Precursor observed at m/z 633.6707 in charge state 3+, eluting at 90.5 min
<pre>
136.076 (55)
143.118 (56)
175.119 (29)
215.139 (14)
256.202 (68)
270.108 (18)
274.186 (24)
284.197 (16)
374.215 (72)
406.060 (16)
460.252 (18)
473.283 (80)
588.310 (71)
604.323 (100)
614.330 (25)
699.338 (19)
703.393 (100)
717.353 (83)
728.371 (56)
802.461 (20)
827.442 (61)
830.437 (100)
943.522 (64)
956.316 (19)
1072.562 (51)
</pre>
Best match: [Carbamidomethyl]-LISGWNVEILEQGEVR - 0.65
Peak assignments: a1 (143.118), y1 (175.119), a2 (256.202), y2 (274.186), b2 (284.197), y4 (460.252), y5 (588.310), b5 (614.330), y6-18 (699.338), y6 (717.353), b6 (728.371), b7 (827.442), y7 (830.437), y8 (943.522), y9 (1072.562)

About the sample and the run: The sample was taken from Mus musculus. Experimental condition: material: soleus muscle fiber sarcoplasm, laser-microdissected; extract: tryptic digest. Protease: trypsin. Acquired on Q Exactive.